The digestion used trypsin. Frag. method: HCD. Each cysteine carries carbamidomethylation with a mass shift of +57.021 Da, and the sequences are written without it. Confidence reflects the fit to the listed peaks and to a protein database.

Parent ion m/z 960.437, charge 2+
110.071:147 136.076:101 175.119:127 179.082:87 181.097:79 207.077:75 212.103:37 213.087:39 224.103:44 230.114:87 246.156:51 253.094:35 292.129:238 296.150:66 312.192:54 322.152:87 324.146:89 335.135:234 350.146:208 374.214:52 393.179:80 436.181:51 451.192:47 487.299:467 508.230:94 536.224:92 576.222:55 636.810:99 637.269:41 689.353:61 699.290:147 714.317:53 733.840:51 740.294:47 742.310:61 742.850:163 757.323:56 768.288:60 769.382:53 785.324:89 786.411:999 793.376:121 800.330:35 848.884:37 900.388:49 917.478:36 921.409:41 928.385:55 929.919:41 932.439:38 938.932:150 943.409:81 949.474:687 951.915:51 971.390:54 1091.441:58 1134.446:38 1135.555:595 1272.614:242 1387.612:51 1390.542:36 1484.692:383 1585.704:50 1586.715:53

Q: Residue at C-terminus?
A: Arginine (R).

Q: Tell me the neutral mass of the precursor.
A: Taking the proton mass 1.00728 off the m/z and then multiplying by 2 gives 1918.859 Da.

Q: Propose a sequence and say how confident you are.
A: [Carbamyl]-YQTPDHWYPSDLQAR (99%)

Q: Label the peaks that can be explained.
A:
m/z 175.119: y1
m/z 246.156: y2
m/z 374.214: y3
m/z 487.299: y4
m/z 689.353: y6
m/z 786.411: y7
m/z 949.474: y8
m/z 1135.555: y9
m/z 1272.614: y10
m/z 636.810: y10^2
m/z 1484.692: y12
m/z 742.850: y12^2
m/z 793.376: y13^2
m/z 207.077: b1
m/z 335.135: b2
m/z 436.181: b3
m/z 785.324: b6
m/z 769.382: y7-NH3
m/z 932.439: y8-NH3
m/z 733.840: y12-H2O^2
m/z 848.884: y14-NH3^2
m/z 768.288: b6-NH3
m/z 179.082: a1
m/z 757.323: a6
m/z 212.103: int QT-H2O
m/z 213.087: int PD
m/z 230.114: int QT
m/z 253.094: int DH
m/z 296.150: int HW-CO
m/z 324.146: int HW
m/z 350.146: int PDH
m/z 451.192: int TPDH
m/z 536.224: int PDHW
m/z 699.290: int PDHWY
m/z 110.071: Imm-H
m/z 136.076: Imm-Y

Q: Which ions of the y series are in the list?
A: y1, y2, y3, y4, y6, y7, y8, y9, y10, y12 and y13.

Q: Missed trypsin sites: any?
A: Zero.

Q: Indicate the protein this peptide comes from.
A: Glutathione S-transferase theta-2B (GSTT2B, P0CG30), residues 78 to 92; it is shared, with other genes numbering 1.

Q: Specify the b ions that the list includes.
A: b1, b2, b3 and b6.